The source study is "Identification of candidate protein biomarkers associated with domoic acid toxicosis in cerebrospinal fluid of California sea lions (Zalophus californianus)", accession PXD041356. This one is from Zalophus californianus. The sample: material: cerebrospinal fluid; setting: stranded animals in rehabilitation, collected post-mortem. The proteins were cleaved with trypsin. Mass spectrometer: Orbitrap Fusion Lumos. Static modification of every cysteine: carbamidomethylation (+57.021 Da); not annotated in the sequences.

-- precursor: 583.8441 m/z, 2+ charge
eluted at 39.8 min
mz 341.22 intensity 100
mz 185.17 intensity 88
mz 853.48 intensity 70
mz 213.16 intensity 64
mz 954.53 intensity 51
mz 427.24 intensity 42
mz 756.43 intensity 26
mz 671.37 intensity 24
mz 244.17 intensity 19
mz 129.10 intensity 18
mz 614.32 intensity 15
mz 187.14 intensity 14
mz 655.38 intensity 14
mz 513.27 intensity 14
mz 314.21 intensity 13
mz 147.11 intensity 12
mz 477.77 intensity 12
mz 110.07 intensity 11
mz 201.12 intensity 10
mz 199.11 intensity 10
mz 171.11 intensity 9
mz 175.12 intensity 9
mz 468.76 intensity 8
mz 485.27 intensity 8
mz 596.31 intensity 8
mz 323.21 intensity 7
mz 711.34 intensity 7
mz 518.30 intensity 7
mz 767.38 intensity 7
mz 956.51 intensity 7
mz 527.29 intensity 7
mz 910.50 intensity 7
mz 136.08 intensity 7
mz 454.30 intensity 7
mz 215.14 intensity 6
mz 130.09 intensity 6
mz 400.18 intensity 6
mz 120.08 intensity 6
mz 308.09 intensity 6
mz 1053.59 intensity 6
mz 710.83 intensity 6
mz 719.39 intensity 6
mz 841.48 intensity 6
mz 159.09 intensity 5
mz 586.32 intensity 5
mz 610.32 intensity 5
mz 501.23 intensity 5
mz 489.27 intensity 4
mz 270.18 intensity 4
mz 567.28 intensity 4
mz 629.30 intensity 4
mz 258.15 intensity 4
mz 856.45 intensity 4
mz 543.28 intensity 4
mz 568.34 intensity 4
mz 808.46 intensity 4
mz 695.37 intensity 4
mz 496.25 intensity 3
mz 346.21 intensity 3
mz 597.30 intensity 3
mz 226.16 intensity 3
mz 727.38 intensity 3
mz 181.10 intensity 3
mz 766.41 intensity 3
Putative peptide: IVTPTSNLPPK
How sure: almost certain, 99%
Calculated monoisotopic mass: 1165.6707 Da
Mass error: +2.5 ppm
Matched intensity: 74%
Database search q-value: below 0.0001
Taxon: Zalophus californianus
Observed mass: 1165.674 Da
Annotation:
y1-H2O 129.10
y1-NH3 130.09
y1 147.11
int(TP-CO) 171.11
int(TP-H2O) 181.10
a2 185.17
int(TP) 199.11
int(VT) 201.12
b2 213.16
y2-H2O 226.16
y2 244.17
b3 314.21
y3-H2O 323.21
y3 341.22
int(PTSN) 400.18
y8²⁺ 427.24
y4 454.30
y9-H2O²⁺ 468.76
y9²⁺ 477.77
int(PTSNL) 513.27
y10-H2O²⁺ 518.30
y5 568.34
int(PTSNLP) 610.32
y6 655.38
b7-H2O 695.37
y7 756.43
b8-H2O 808.46
y8 853.48
y9 954.53
y10 1053.59